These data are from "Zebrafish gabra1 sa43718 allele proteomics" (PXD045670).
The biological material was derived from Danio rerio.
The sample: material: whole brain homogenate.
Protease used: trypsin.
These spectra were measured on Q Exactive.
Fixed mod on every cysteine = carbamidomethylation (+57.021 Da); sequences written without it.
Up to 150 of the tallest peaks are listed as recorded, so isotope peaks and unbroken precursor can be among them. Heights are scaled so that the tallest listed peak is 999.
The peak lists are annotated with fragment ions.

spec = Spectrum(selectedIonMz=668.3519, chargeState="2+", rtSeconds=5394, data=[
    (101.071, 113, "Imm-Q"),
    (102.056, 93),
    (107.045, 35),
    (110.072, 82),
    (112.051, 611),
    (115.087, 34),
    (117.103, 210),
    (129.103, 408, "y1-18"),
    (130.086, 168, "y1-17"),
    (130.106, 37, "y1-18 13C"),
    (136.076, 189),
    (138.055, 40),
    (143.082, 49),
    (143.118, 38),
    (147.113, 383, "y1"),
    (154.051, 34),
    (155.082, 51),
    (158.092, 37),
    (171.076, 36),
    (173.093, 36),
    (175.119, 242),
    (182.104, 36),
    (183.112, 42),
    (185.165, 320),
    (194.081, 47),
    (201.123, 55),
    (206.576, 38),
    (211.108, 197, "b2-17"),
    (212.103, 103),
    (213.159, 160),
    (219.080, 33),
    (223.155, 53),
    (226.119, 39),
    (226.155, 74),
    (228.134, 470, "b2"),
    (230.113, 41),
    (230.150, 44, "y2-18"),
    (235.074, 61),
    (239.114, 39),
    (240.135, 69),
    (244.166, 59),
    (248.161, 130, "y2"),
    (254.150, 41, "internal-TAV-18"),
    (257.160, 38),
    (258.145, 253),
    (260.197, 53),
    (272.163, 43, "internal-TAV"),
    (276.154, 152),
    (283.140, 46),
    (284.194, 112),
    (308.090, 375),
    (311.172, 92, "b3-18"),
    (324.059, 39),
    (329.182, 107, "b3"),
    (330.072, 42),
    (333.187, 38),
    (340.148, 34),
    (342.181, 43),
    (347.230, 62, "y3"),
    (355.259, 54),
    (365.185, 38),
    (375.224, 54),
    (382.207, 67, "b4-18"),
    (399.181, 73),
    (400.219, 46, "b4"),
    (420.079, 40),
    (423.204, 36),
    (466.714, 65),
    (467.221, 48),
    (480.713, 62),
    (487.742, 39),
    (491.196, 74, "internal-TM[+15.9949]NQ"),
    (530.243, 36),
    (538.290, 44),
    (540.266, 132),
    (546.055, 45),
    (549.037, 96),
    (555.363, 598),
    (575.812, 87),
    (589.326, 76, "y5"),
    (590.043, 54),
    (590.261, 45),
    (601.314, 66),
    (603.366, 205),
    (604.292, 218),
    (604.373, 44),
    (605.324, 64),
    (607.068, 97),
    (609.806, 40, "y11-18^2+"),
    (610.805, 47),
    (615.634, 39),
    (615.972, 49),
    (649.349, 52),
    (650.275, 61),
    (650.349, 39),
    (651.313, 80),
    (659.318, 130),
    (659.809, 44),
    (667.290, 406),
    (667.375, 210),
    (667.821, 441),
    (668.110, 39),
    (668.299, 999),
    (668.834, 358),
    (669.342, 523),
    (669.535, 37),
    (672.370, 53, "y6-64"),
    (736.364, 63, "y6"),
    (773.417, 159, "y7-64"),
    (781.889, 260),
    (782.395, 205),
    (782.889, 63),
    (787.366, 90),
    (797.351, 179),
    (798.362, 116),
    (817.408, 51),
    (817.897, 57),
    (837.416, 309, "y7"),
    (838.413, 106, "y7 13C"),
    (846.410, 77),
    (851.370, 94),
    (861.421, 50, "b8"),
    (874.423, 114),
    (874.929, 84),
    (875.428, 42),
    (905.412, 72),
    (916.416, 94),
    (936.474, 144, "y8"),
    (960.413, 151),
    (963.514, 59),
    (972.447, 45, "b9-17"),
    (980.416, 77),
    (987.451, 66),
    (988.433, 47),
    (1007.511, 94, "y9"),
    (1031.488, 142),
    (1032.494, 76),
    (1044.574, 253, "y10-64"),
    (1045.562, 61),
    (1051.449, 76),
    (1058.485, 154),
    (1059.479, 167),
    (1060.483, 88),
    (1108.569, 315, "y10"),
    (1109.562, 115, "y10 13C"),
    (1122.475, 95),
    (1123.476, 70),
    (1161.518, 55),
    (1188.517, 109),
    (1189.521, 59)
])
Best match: VQTAVTM[+15.9949]NQVTK
Match probability: 99%
Mass error: +2.1 ppm
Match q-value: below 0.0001
Precursor neutral mass: 1334.689 Da
Residues whose order the peaks leave open: V1-Q2